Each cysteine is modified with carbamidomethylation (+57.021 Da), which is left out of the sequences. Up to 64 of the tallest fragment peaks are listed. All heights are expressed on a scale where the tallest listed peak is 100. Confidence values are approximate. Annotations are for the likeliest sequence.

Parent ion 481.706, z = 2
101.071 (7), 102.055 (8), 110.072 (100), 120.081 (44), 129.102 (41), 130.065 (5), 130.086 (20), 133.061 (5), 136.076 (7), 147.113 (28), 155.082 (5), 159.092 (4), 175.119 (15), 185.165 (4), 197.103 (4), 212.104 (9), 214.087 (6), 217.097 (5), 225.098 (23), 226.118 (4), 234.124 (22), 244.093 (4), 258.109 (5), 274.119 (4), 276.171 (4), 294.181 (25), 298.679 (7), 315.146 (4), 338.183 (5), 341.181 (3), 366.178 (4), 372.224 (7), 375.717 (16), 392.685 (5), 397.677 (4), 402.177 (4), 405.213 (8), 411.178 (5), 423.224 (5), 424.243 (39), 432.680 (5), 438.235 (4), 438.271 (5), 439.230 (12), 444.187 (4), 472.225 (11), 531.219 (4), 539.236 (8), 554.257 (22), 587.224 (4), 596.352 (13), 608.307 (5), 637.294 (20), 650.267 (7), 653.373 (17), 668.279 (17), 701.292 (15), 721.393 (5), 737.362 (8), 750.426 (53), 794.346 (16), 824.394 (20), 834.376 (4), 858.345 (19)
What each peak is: 175.119 (y1) | 338.183 (y2) | 439.230 (y3) | 554.257 (y4) | 701.292 (y5) | 637.294 (y5-CH4SO) | 234.124 (a2) | 120.081 (imm(F)) | 136.076 (imm(Y))
Best candidate: NFM(+15.99)DTYR 0.99
Mods: oxidation on M3
Elemental formula: C41H59N11O14S
Calculated monoisotopic mass: 961.3964 Da
Explained intensity: 20%
From protein: Sterol O-acyltransferase 1 (Soat1, Q61263)
Residues: 22-28
Observed mass: 961.397 Da
Order not shown by the fragments: N1-F2
Likely co-fragmented peptide: HSWQEFK (2+), giving 147.113 (y1) | 225.098 (b2) | 294.181 (y2) | 411.178 (b3) | 423.224 (y3) | 539.236 (b4) | 668.279 (b5) | 737.362 (y5) | 824.394 (y6)

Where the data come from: Sample organism: Mus musculus. Sample conditions: strain: T. gondii ME49 expressing GFP and luciferase; material: bone marrow-derived dendritic cells; treatment: Toxoplasma gondii infection; time: 2 h post-infection. Protein digestion was performed with trypsin. Which instrument and fragmentation? Q Exactive HF and HCD.